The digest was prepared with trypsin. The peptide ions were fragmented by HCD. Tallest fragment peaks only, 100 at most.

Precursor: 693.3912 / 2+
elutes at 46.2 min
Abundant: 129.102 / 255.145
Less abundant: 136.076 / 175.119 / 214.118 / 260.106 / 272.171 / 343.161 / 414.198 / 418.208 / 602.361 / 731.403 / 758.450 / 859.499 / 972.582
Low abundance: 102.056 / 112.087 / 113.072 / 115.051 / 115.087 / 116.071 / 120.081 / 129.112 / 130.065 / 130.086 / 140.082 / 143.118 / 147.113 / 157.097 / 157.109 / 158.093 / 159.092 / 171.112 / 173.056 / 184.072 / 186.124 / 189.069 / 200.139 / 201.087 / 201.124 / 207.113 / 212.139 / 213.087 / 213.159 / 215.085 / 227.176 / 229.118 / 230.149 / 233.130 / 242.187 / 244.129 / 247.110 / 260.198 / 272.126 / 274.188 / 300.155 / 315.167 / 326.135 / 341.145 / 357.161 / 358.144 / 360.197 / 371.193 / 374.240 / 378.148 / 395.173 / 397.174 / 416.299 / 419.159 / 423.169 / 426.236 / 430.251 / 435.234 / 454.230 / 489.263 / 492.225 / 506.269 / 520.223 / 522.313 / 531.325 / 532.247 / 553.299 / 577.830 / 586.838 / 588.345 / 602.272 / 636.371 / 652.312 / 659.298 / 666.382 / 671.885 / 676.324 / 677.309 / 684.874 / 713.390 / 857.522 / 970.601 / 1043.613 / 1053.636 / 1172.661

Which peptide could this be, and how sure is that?
(carb)-AVEALKEAGSIVR
Estimated probability: 0.99
Next best: none found

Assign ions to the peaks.
E immonium = 102.056, R-NH3 immonium = 112.087, b(1) = 115.051, R immonium = 129.112, y(1)-H2O = 157.109, y(1)-NH3 = 158.093, y(1) = 175.119, a(2) = 186.124, b(2) = 214.118, y(2) = 274.188, internal-VEA = 300.155, a(3) = 315.167, b(3) = 343.161, b(4) = 414.198, y(8)²⁺ = 430.251, y(10)²⁺ = 522.313, y(5) = 531.325, y(11)-H2O²⁺ = 577.830, y(11)²⁺ = 586.838, y(6) = 602.361, y(12)²⁺ = 636.371, precursor-NH3²⁺ = 684.874, y(7)-H2O = 713.390, y(7) = 731.403, y(8) = 859.499, y(9) = 972.582, y(10) = 1043.613, y(11) = 1172.661